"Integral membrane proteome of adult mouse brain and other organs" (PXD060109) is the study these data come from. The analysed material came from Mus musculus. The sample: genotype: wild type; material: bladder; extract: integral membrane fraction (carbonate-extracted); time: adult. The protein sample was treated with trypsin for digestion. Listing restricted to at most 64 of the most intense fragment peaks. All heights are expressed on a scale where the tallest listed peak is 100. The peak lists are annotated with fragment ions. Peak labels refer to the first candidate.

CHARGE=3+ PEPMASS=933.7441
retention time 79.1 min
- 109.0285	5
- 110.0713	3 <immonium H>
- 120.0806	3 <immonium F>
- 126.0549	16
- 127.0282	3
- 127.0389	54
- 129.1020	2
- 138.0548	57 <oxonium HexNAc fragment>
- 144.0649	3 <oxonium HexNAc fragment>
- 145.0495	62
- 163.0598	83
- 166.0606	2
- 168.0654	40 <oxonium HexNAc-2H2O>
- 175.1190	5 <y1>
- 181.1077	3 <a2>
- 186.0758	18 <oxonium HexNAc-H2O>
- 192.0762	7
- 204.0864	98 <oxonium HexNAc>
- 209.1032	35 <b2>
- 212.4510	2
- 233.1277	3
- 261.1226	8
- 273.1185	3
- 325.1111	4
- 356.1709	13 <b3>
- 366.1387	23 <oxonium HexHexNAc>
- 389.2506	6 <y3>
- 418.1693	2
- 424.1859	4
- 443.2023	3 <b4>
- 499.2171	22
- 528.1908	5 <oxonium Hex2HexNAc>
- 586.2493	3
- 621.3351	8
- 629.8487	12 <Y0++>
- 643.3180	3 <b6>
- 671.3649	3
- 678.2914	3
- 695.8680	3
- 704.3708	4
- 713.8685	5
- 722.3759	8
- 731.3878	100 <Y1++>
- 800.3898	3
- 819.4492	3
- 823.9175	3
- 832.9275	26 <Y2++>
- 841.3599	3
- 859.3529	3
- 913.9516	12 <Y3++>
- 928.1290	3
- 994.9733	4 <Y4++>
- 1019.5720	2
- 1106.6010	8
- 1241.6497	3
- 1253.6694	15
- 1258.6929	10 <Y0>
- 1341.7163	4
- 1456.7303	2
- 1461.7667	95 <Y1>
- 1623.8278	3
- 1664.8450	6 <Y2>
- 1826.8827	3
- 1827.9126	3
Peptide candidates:
- AHFSSLN(+1540.53)LTIR, probable, 90%
Calculated mass: 2798.2115 Da
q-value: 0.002
Protein match: Integrin alpha-1 (Itga1, Q3V3R4)
Residues: 1096-1106
Residues whose order the peaks leave open: A1-H2, S5-L6, N7-L8, T9-I10